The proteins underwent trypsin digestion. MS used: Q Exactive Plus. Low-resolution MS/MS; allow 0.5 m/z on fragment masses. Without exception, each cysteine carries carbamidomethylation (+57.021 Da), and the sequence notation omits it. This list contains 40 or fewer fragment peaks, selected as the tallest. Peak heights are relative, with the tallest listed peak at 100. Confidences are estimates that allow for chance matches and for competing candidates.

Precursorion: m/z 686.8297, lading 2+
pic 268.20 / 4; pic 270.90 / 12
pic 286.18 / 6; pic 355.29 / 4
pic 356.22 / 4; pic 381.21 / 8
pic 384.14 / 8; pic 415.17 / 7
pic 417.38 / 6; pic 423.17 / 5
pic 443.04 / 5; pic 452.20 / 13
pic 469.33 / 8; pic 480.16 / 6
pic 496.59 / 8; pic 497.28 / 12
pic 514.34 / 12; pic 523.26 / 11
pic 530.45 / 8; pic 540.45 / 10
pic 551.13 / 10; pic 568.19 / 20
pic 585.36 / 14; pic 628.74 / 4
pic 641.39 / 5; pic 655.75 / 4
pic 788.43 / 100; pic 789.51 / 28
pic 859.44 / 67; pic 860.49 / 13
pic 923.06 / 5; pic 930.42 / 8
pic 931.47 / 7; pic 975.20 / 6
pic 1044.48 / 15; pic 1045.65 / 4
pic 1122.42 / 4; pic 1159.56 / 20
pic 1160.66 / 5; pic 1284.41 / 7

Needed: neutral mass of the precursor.
Taking the proton mass 1.00728 off the m/z and then multiplying by 2 gives 1371.645 Da.

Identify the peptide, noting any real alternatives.
VNDNAAPFYFSK
Estimated probability: 99%
Alternatives: none found

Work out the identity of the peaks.
y6 (788.43), y7 (859.44), y6 isotope (789.51), y10 (1159.56), b6-NH3 (568.19), y9 (1044.48), b6 (585.36), y7 isotope (860.49), b5 (514.34), b5-NH3 (497.28), y9++ (523.26), y8 (930.42), y3 (381.21), a4 (415.17), y10 isotope (1160.66), b10-NH3 (1122.42), y9 isotope (1045.65)

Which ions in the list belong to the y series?
y3, y6, y7, y8, y9 and y10.

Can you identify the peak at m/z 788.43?
It is y6 at m/z 788.43: the last 6 residues (PFYFSK), charge 1+.